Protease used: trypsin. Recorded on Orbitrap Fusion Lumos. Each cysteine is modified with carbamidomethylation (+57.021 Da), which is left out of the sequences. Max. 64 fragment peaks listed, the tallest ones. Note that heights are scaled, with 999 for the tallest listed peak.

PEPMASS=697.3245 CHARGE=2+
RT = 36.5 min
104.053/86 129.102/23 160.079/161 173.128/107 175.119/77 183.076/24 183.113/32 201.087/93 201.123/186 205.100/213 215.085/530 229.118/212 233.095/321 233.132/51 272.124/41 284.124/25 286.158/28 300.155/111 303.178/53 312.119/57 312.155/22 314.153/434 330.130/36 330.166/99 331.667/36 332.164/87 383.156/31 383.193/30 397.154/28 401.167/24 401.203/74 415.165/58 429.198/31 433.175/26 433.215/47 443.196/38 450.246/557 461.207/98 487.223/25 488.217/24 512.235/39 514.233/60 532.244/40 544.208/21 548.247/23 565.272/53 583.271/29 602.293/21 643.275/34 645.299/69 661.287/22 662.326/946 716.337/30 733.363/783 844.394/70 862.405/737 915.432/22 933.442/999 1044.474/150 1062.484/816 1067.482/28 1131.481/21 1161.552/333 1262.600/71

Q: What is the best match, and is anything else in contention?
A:
#1 MTVEAEAPDFGAR (99%)

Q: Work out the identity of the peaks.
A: 104.053 is imm M, 173.128 is TV-CO internal, 175.119 is y1, 183.076 is EA-H2O internal, 183.113 is TV-H2O internal, 201.087 is EA internal, 201.123 is TV internal, 205.100 is a2, 215.085 is b2-H2O, 229.118 is VE internal, 233.095 is b2, 272.124 is AEA internal, 284.124 is APD internal, 300.155 is VEA internal, 303.178 is y3, 312.119 is EAE-H2O internal, 312.155 is TVE-H2O internal, 314.153 is b3-H2O, 330.130 is EAE internal, 330.166 is TVE internal, 331.667 is y6++, 332.164 is b3, 401.167 is EAEA internal, 401.203 is TVEA internal, 429.198 is VEAE internal, 433.215 is y4-NH3, 443.196 is b4-H2O, 450.246 is y4, 461.207 is b4, 488.217 is PDFGA internal, 514.233 is b5-H2O, 532.244 is b5, 548.247 is y5-NH3, 565.272 is y5, 643.275 is b6-H2O, 645.299 is y6-NH3, 661.287 is b6, 662.326 is y6, 716.337 is y7-NH3, 733.363 is y7, 844.394 is y8-H2O, 862.405 is y8, 915.432 is y9-H2O, 933.442 is y9, 1044.474 is y10-H2O, 1062.484 is y10, 1161.552 is y11, 1262.600 is y12